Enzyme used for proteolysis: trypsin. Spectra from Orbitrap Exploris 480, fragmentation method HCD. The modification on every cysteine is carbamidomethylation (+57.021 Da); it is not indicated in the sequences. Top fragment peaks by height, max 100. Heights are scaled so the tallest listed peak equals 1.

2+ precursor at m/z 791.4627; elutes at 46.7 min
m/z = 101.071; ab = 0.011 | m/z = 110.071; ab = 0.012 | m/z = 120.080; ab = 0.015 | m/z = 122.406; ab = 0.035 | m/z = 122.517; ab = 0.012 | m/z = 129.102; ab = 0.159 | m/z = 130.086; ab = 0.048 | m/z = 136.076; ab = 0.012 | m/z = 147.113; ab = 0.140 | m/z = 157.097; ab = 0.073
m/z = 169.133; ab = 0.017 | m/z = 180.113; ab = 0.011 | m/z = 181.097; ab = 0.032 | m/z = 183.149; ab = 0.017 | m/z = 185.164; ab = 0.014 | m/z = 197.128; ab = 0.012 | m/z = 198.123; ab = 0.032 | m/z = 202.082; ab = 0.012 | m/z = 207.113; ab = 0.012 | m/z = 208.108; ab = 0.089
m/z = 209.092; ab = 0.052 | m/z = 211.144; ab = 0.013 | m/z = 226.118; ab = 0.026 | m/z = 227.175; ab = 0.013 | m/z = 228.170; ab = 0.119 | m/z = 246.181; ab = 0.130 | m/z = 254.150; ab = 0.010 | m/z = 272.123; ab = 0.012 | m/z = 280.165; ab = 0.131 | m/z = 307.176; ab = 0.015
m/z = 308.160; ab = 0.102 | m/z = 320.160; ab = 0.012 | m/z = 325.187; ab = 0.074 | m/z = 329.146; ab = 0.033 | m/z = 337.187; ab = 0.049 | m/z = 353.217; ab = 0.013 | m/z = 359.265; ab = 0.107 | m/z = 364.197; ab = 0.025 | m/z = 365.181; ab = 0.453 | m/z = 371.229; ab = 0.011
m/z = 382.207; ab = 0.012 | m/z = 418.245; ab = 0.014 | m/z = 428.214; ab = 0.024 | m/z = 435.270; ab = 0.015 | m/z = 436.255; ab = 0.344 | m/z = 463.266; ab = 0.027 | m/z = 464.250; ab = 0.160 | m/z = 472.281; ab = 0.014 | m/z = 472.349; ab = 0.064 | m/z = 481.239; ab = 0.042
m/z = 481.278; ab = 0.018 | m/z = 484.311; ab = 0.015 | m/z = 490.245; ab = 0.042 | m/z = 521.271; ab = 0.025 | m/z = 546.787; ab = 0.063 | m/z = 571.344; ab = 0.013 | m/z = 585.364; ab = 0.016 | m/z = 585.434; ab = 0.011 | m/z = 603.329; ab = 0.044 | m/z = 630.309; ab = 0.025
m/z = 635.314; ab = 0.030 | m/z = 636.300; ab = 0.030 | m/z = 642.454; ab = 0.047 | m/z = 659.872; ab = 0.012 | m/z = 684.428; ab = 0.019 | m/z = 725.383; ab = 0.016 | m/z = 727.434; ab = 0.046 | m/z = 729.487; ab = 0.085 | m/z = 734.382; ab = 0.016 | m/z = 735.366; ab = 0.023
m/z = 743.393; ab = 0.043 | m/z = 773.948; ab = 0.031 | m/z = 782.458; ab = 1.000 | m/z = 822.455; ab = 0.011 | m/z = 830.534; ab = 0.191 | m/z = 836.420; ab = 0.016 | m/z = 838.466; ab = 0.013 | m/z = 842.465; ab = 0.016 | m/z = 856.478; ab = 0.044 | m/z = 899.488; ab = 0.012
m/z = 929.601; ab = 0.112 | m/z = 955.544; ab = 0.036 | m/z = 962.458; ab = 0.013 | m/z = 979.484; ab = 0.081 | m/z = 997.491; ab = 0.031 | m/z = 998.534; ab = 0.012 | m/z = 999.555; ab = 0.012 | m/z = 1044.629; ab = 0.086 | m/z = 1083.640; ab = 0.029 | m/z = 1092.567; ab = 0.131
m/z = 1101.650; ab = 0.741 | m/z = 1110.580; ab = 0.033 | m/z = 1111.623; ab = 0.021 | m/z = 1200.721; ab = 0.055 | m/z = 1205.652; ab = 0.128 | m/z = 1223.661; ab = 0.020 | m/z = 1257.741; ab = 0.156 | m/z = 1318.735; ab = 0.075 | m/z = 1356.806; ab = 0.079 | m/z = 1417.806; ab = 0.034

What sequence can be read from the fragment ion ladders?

From precursor m/z 791.4627 and charge 2+, the neutral mass comes to 1580.911 Da.

Series: y; read from: C-terminus; start: water plus a proton (19.018):
y1 147.113: +128.095 = K
y2 246.181: +99.068 = V
y3 359.265: +113.084 = L/I
y4 472.349: +113.084 = L/I
y5 585.434: +113.085 = L/I
y6 642.454: +57.020 = G
y7 729.487: +87.033 = S
y8 830.534: +101.047 = T
y9 929.601: +99.067 = V
y10 1044.629: +115.028 = D
y11 1101.650: +57.021 = G
y12 1200.721: +99.071 = V
y13 1257.741: +57.020 = G
y14 1356.806: +99.065 = V
Remaining mass between the last y ion and MH+: 225.11 = possibly P + Q

b ladder, read from the N-terminal end, beginning with a proton (1.007):
b2 226.118: +225.111 = possibly P + Q
b3 325.187: +99.069 = V
b4 382.207: +57.020 = G
b5 481.278: +99.071 = V
b(n) 997.491: +516.213 = an unassigned stretch
b(n) 1110.580: +113.089 = L/I
b(n) 1223.661: +113.081 = L/I
Beyond the last b ion, up to the whole peptide (MH+, less water): 340.25 = an unassigned stretch

So far the sequence reads <gap 225.111>VGVGDVTSGLLLVK, with masses in place of the unread parts. Leu and Ile weigh the same, so both are written L.

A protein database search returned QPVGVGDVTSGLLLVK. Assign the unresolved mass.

- QP: calculated 225.111, observed 225.111
Whole peptide: calculated 1580.914 Da, measured 1580.911.

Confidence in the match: near certain, 99%
Peak labels:
- 147.11: y1
- 246.18: y2
- 359.27: y3
- 472.35: y4
- 585.43: y5
- 642.45: y6
- 729.49: y7
- 830.53: y8
- 929.60: y9
- 1044.63: y10
- 1101.65: y11
- 1200.72: y12
- 1257.74: y13
- 1356.81: y14
- 727.43: y15^2
- 226.12: b2
- 325.19: b3
- 382.21: b4
- 481.28: b5
- 997.49: b11
- 1110.58: b12
- 1223.66: b13
- 129.10: y1-18
- 130.09: y1-17
- 228.17: y2-18
- 1083.64: y11-18
- 208.11: b2-18
- 209.09: b2-17
- 307.18: b3-18
- 308.16: b3-17
- 364.20: b4-18
- 365.18: b4-17
- 463.27: b5-18
- 464.25: b5-17
- 521.27: b6-17
- 635.31: b7-18
- 636.30: b7-17
- 734.38: b8-18
- 735.37: b8-17
- 836.42: b9-17
- 979.48: b11-18
- 1092.57: b12-18
- 1205.65: b13-18
- 1318.74: b14-18
- 1417.81: b15-18
- 101.07: a1
- 198.12: a2
- 782.46: precursor-18^2
- 157.10: internal VG
- 169.13: internal PV-28
- 197.13: internal PV
- 227.18: internal LL
- 254.15: internal PVG
- 272.12: internal VGD
- 329.15: internal GVGD
- 353.22: internal PVGV
- 371.23: internal SGLL